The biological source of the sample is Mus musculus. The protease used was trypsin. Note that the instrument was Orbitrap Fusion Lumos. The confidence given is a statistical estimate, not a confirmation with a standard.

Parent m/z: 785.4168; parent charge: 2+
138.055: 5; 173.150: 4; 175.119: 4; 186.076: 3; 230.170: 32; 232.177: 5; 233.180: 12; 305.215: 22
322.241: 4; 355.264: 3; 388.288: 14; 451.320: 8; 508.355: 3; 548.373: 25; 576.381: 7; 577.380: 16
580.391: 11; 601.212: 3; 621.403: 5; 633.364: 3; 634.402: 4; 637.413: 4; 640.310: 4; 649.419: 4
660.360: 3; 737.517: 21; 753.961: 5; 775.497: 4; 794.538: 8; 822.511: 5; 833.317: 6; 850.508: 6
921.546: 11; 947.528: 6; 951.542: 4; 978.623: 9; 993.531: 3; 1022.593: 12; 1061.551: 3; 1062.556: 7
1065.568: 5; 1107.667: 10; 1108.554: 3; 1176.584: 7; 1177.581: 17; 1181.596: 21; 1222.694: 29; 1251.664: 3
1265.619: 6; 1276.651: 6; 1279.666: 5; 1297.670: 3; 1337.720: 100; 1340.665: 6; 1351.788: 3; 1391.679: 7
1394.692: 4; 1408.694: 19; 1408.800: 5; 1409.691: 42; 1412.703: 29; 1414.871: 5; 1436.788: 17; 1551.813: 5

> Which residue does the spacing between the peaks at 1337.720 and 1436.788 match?
The difference is 99.068, which corresponds to valine (V), residue mass 99.068.

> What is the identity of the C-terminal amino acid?
Aspartate (D)

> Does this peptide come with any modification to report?
Yes. Modification list: a TMTpro tag on the N-terminus and a TMTpro tag on K1.

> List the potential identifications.
[+304.2071]-K[+304.2071]GPSEDDVD
Probability correct: 99%

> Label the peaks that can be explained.
b7 1337.720; b6 1222.694; intact tag 305.215; b1 737.517; b8 1436.788; b5 1107.667; b4 978.623; b2 794.538; y8 833.317; a8 1408.800; b7-H2O 2+ 660.360

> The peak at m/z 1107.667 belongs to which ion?
At m/z 1107.667 the ion is b5, which denotes the first 5 residues (KGPSE), charge 1+.

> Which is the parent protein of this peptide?
Nucleolar RNA helicase 2 (Ddx21, Q9JIK5), residues 61 to 69.